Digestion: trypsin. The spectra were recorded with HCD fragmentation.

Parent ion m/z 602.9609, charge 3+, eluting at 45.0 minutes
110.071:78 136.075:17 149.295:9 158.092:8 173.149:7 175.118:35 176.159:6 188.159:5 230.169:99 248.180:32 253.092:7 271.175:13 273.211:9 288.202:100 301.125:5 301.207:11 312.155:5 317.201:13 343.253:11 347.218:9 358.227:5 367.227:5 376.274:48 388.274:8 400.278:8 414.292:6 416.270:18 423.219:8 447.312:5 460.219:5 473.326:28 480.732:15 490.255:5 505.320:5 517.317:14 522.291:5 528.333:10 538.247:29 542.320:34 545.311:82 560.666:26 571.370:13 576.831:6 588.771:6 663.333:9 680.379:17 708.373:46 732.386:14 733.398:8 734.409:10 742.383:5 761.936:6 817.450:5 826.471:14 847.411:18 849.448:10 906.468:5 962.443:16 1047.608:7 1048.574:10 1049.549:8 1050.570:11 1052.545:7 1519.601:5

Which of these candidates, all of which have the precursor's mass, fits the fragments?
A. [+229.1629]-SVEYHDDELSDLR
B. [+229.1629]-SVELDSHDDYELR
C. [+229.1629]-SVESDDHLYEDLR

Choice A, [+229.1629]-SVEYHDDELSDLR. Tally of matched b and y ions: 13 for A, 5 for B and 5 for C.

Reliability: confident, 99%
Labelled peaks: 110.071 -> imm(H), 136.075 -> imm(Y), 158.092 -> y1-NH3, 175.118 -> y1, 230.169 -> intact tag, 253.092 -> internal-HD, 271.175 -> y2-NH3, 288.202 -> y2, 301.125 -> internal-YH, 317.201 -> b1, 388.274 -> a2, 416.270 -> b2, 423.219 -> b5^2, 480.732 -> b6^2, 490.255 -> y4, 517.317 -> a3, 538.247 -> b7^2, 545.311 -> b3, 680.379 -> a4, 708.373 -> b4, 732.386 -> y6, 847.411 -> y7, 962.443 -> y8